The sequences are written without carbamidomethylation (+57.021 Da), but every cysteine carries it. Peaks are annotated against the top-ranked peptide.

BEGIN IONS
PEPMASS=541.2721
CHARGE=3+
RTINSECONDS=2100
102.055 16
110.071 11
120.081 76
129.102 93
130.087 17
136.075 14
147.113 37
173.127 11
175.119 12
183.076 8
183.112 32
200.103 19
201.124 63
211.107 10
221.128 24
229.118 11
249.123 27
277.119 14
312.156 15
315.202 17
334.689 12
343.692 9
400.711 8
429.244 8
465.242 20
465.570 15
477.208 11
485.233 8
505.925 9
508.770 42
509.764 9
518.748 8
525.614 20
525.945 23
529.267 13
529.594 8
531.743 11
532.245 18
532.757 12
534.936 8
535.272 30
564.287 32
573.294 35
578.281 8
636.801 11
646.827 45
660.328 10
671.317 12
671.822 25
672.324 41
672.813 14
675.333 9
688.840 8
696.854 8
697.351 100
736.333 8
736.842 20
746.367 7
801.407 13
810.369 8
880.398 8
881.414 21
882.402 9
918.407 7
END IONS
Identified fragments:
- 102.055: a(1)
- 120.081: imm(F)
- 129.102: y(1)-H2O
- 130.087: y(1)-NH3
- 147.113: y(1)
- 201.124: a(2)
- 211.107: b(2)-H2O
- 221.128: internal TF-CO
- 229.118: b(2)
- 249.123: internal TF
- 277.119: internal FE
- 312.156: b(3)-H2O
- 315.202: y(3)
- 334.689: y(6)-H2O 2+
- 343.692: y(6) 2+
- 429.244: y(4)
- 508.770: y(9) 2+
- 535.272: parent-H2O 3+
- 564.287: y(10)-H2O 2+
- 573.294: y(10) 2+
- 646.827: y(11) 2+
- 688.840: y(12)-NH3 2+
- 697.351: y(12) 2+
- 801.407: y(7)
Proposed sequence: EVTFESKDEKNPAK
ID confidence: very high
Modifications: none | Elemental formula: C70H112N18O26 | Theoretical neutral mass: 1620.7995 Da | Precursor error: -3.1 ppm | Intensity explained: 59% | Bond coverage: 9 of 13 | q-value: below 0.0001 | Protein: 4-deoxy-L-threo-5-hexosulose-uronate ketol-isomerase (kduI, A0A139LJ02) | Protein positions: 114-127 | Neutral mass: 1620.794 Da | Stretches of unproven order: E1-V2, S6-K7, E9-K10, P12-A13

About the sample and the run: The digestion used trypsin. Run on Orbitrap Exploris 480, fragmented with HCD.